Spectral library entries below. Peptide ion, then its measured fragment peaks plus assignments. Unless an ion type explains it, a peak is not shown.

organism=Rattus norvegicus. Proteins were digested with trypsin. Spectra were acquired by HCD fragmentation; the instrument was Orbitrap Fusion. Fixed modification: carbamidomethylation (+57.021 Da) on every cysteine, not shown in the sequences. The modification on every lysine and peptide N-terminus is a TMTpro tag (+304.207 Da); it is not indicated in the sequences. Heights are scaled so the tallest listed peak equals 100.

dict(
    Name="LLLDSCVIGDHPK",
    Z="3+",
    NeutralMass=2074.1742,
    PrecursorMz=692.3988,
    peak_list={225.098: (4, "internal-DH-CO"), 229.118: (5, "internal-LD"), 235.119: (4, "internal-HP"), 253.093: (3, "internal-DH"), 274.690: (6, "y2(2+)"), 305.215: (12, "tag ion"), 310.115: (6, "internal-GDH"), 343.219: (7, "y3(2+)"), 390.304: (7, "a1"), 418.299: (22, "b1"), 451.320: (22, "y1"), 485.786: (3, "y6(2+)"), 531.383: (26, "b2"), 548.373: (100, "y2"), 644.467: (16, "b3"), 685.432: (9, "y3"), 759.494: (22, "b4"), 828.516: (5, "b5-H2O"), 846.526: (10, "b5"), 857.481: (11, "y5"), 970.564: (5, "y6"), 978.562: (6, "a6"), 1006.557: (13, "b6"), 1105.625: (9, "b7"), 1218.710: (3, "b8"), 1390.759: (5, "b10")}
)
How sure: secure